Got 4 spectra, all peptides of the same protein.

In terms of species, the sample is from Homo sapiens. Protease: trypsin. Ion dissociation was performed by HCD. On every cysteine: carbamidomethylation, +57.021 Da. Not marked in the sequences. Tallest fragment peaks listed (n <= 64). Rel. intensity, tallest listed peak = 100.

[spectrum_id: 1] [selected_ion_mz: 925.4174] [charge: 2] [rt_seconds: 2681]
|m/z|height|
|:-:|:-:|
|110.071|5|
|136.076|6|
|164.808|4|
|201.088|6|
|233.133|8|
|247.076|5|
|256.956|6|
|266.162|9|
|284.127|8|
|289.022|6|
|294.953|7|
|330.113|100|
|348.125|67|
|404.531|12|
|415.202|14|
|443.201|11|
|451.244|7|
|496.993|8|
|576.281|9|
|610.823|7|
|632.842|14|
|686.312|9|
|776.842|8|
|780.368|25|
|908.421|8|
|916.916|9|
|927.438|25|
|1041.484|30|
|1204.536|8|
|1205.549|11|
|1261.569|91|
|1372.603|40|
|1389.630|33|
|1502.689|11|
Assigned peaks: b3-H2O at 330.113 | y10 at 1261.569 | b3 at 348.125 | y11-NH3 at 1372.603 | y11 at 1389.630 | y8 at 1041.484 | y6 at 780.368 | y7 at 927.438 | y9 isotope at 1205.549 | b4-H2O at 443.201 | precursor-NH3^2+ at 916.916 | y11-H2O^2+ at 686.312 | y2-H2O at 266.162 | y4 at 576.281 | y9 at 1204.536 | b3-CH4SO at 284.127 | imm(Y) at 136.076 | b2 at 201.088 | imm(H) at 110.071
Interpretation: EAM[Oxidation]IQGYNFGFEYHK
Match confidence: 0.99
Could also be: -

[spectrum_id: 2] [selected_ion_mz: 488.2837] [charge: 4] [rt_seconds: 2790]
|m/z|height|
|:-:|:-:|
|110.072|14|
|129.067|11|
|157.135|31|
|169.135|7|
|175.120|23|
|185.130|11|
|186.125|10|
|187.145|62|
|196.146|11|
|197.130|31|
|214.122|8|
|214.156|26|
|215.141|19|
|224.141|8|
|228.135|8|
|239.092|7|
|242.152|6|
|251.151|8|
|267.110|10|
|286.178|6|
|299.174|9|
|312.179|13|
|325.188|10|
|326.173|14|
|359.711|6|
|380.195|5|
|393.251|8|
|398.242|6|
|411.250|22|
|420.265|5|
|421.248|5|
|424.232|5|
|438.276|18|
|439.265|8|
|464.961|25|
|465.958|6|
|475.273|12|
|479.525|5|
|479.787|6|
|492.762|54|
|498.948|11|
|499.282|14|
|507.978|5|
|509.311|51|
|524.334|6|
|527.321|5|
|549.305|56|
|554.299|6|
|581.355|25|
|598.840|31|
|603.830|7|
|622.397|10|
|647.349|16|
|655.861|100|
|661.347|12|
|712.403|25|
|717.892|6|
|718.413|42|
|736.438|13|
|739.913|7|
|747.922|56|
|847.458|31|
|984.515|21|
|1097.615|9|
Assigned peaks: y11^2+ at 655.861 | int IT-CO at 187.145 | y13^2+ at 747.922 | y9^2+ at 549.305 | y8^2+ at 492.762 | b5-H2O at 509.311 | y6 at 718.413 | y10^2+ at 598.840 | y7 at 847.458 | int IT-H2O at 197.130 | int IA-CO at 157.135 | a2 at 214.156 | y5 at 581.355 | y12^2+ at 712.403 | y1 at 175.120 | y3 at 411.250 | y8 at 984.515 | int IT at 215.141 | b4-H2O at 438.276 | y11-NH3^2+ at 647.349 | b3-NH3 at 326.173 | y13^3+ isotope at 499.282 | imm(H) at 110.072 | b7-H2O at 736.438 | y2 at 312.179 | y12^3+ at 475.273 | int IA at 185.130 | y13^3+ at 498.948 | b3-H2O at 325.188 | int NV-CO at 186.125 | b6-H2O at 622.397 | int HE at 267.110 | int AIN at 299.174 | int IN at 228.135 | int LH at 251.151 | int NV at 214.122 | b2-H2O at 224.141 | int TIA at 286.178 | y6^2+ at 359.711 | b2 at 242.152 | y4 at 524.334 | int AINV at 398.242 | int LHE at 380.195 | y7^2+ at 424.232 | b5 at 527.321
Interpretation: QITIAINVLHEHGIVHR
Match confidence: 0.99
Could also be: -

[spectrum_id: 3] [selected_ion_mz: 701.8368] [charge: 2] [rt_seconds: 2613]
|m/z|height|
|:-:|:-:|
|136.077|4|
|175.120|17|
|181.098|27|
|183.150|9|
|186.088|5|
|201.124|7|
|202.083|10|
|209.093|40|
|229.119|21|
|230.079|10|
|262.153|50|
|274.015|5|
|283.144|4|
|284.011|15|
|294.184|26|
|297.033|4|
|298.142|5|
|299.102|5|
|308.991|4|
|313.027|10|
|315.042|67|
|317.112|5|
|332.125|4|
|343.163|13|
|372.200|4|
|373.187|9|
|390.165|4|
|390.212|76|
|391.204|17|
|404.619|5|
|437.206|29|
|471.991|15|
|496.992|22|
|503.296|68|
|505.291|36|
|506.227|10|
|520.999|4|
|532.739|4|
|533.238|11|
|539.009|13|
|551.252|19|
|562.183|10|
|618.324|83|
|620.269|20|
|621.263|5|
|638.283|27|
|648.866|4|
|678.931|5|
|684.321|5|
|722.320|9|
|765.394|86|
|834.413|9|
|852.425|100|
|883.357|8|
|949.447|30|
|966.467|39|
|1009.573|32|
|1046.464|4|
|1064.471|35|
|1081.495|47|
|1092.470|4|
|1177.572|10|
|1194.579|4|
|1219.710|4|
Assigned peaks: y7 at 852.425 | y6 at 765.394 | y5 at 618.324 | y3 at 390.212 | y4 at 503.296 | y2 at 262.153 | y9 at 1081.495 | b2 at 209.093 | y8 at 966.467 | y9-NH3 at 1064.471 | y8-NH3 at 949.447 | b4 at 437.206 | a2 at 181.098 | b6 at 638.283 | a3 at 294.184 | int ID at 229.119 | b6-H2O at 620.269 | b5 at 551.252 | y1 at 175.120 | int IDN at 343.163 | b5-H2O at 533.238 | int DN at 230.079 | int NS at 202.083 | y7-H2O at 834.413 | y3-NH3 at 373.187 | b8-NH3 at 883.357 | int ID-CO at 201.124 | int DNS-H2O at 299.102 | int DNS at 317.112 | y3-H2O at 372.200 | y9-NH3^2+ at 532.739 | y10 at 1194.579
Interpretation: [Gln->pyro-Glu]-QPIDNSFDIQSR
Match confidence: 0.99
Could also be: -

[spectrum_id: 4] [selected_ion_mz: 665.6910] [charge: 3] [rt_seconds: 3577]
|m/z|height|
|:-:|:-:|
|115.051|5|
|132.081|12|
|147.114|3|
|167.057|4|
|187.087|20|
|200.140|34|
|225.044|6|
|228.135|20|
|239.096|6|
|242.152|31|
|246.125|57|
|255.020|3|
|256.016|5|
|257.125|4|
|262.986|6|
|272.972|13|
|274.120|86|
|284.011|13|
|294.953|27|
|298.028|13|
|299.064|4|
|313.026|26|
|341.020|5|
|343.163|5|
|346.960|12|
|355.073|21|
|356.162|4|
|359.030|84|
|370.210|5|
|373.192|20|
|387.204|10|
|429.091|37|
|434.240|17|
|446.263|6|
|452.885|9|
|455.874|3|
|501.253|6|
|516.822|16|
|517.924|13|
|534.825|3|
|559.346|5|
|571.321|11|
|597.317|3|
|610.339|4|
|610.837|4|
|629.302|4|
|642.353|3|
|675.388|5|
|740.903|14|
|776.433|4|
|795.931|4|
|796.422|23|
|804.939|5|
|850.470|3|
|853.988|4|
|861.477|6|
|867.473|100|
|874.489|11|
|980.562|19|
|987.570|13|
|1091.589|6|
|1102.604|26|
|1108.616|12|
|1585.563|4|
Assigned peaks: y8 at 867.473 | b2 at 274.120 | a2 at 246.125 | y14-NH3^2+ at 796.422 | int IQM at 373.192 | y9 at 980.562 | y8^2+ at 434.240 | y13^2+ at 740.903 | y10 at 1108.616 | y5 at 571.321 | b3 at 387.204 | y15^2+ at 861.477 | y10-NH3 at 1091.589 | int QMLQ at 501.253 | y14^2+ at 804.939 | int LQQ at 370.210 | y12^2+ at 675.388 | y14-H2O^2+ at 795.931 | y6 at 642.353 | y1 at 147.114
Interpretation: SWIQMLQQLPQASHSLK
Match confidence: 0.99
Could also be: -

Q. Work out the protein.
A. Mitogen-activated protein kinase kinase kinase 4 (MAP3K4, Q9Y6R4).